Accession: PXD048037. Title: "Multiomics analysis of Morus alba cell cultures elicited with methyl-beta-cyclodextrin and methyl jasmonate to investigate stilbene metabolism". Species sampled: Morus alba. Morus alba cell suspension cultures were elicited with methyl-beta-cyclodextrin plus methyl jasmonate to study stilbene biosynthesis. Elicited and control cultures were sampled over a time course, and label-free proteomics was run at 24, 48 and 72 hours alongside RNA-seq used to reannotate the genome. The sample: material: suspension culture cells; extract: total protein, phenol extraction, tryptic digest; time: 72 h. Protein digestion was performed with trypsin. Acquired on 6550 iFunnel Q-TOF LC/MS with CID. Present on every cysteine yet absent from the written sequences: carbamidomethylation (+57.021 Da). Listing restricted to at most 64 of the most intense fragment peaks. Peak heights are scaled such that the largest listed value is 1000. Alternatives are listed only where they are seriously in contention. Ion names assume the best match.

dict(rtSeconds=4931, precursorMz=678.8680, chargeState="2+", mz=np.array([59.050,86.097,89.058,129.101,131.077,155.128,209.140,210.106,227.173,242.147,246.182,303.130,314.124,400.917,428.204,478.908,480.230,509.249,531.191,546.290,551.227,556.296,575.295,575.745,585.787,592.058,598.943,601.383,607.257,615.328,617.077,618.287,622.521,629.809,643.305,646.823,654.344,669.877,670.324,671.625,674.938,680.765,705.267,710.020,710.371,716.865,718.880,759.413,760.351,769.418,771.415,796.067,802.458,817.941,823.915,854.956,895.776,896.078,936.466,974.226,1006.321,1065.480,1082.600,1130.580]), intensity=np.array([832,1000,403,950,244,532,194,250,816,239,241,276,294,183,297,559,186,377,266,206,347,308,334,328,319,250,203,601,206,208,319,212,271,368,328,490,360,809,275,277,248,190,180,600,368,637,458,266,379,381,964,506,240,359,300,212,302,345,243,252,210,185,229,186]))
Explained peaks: 246.182 y2, 1130.580 y10, 227.173 b2, 710.371 b6, 129.101 y1-H2O, 669.877 precursor-H2O(2+), 86.097 L/I immonium
Assignment: LLTHNMLSSNVK [0.85]
PTMs: none
Elemental formula: C58H101N17O18S
Precursor mass error: -1.2 ppm
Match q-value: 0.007
Source protein: TRM112-like protein (L484_003399, W9RVB7)
Position in protein: 3-14
Precursor neutral mass: 1355.721 Da
Order taken from the database: T3-M6, L7-N10, V11-K12